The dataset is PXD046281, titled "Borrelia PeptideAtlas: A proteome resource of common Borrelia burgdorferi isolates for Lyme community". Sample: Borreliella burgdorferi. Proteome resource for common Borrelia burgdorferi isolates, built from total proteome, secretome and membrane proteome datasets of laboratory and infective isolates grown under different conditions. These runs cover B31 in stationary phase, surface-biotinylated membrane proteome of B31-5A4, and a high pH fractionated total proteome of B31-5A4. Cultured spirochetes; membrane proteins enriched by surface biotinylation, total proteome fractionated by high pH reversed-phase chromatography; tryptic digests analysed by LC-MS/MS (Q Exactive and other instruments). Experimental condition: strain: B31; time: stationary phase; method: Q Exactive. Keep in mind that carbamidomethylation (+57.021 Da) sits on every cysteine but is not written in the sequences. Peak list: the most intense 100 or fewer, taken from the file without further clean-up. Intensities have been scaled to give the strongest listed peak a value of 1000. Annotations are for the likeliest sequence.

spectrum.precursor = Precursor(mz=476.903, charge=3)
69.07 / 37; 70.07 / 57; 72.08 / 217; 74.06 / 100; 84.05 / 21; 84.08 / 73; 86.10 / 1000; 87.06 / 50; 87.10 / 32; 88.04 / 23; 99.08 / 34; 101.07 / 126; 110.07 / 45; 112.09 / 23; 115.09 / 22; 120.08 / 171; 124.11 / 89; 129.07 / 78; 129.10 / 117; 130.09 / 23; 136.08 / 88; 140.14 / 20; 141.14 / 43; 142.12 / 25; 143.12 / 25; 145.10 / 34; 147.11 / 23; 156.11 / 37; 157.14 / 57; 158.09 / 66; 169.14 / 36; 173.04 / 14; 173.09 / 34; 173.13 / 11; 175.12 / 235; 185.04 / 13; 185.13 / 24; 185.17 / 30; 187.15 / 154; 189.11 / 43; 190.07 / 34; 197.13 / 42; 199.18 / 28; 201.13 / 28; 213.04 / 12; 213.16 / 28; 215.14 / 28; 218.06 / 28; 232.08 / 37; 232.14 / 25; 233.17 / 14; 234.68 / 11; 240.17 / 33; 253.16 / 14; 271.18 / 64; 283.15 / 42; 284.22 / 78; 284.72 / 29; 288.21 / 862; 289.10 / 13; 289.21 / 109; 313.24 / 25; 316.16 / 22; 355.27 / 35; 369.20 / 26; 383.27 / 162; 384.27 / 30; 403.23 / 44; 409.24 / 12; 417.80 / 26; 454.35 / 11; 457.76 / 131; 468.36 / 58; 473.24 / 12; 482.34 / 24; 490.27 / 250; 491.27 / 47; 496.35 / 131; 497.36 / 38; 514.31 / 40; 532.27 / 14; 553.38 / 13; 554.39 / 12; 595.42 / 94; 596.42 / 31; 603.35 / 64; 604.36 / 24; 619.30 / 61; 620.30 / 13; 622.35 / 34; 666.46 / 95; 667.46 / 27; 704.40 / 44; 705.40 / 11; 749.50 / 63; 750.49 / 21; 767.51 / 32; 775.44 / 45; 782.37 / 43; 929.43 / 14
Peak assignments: no assignments
Top hit: no peptide assigned
Neutral mass: 1427.687 Da